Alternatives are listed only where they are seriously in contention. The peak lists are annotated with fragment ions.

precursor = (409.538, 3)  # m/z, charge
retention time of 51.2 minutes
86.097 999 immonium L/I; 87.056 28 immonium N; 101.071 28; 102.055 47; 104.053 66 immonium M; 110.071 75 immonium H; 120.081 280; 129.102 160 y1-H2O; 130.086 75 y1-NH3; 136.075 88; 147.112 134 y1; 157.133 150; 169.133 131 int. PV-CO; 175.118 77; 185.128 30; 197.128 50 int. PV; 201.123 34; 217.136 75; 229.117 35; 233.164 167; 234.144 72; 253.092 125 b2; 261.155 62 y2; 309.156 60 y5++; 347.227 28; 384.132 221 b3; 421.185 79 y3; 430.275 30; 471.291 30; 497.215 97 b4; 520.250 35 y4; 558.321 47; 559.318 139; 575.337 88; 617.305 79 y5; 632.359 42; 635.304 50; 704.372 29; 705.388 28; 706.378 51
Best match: DHMLIPVC[Carbamidomethyl]NK - 99%
PTMs: carbamidomethylation on C8
Formula: C52H87N15O15S2
Monoisotopic mass: 1225.5947 Da
Explained intensity: 60%
Backbone bonds with an ion: 8 of 9
Protein's organism: Sparus aurata
Order taken from the database: D1-H2

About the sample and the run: Sample from Sparus aurata. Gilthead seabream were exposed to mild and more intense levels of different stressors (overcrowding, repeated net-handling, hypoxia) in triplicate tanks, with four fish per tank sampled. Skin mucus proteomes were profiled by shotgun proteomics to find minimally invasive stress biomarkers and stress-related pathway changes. Sample conditions: material: skin mucus; treatment: hypoxia. Proteins were digested with trypsin. Source instrument: Q Exactive.